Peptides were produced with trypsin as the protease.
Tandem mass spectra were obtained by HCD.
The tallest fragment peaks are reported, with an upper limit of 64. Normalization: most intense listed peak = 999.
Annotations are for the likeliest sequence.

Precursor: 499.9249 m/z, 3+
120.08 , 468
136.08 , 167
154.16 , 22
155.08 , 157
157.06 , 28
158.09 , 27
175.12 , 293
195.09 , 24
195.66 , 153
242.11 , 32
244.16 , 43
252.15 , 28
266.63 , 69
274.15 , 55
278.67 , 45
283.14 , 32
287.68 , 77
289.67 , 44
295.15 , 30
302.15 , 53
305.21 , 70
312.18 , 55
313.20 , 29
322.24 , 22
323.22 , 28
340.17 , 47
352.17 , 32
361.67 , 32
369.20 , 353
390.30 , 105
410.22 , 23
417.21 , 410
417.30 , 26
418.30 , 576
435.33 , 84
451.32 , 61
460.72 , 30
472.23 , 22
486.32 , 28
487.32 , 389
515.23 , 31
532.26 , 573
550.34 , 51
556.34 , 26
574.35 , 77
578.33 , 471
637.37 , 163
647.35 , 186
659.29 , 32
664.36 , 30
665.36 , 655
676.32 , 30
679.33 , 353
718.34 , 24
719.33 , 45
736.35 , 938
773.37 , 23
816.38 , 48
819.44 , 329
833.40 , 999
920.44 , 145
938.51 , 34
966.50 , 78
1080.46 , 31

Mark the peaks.
175.12 y1 +R, 312.18 y2 +H, 369.20 y3 +G, 532.26 y4 +Y, 266.63 y4 2+, 679.33 y5 +F, 340.17 y5 2+, 736.35 y6 +G, 833.40 y7 +P, 417.21 y7 2+, 920.44 y8 +S, 460.72 y8 2+, 1080.46 y9 +C(cam), 418.30 b1 +(tmtpro)-I, 578.33 b2 +C(cam), 665.36 b3 +S, 819.44 b5 +PG, 966.50 b6 +F, 158.09 y1-NH3, 295.15 y2-NH3, 352.17 y3-NH3, 515.23 y4-NH3, 719.33 y6-NH3, 816.38 y7-NH3, 647.35 b3-H2O, 390.30 a1, 550.34 a2, 637.37 a3, 938.51 a6, 155.08 int(PG), 195.09 int(GH), 242.11 int(SPG), 302.15 int(PGF), 659.29 int(PGFYGH), 120.08 immonium F, 136.08 immonium Y, 305.21 whole tag

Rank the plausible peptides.
(tmtpro)-IC(cam)SPGFYGHR, 99%

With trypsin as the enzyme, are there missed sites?
No missed sites.

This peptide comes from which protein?
Multiple epidermal growth factor-like domains protein 10 (Megf10, Q6DIB5), residues 614 to 623.

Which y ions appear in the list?
y1, y2, y3, y4, y5, y6, y7, y8 and y9.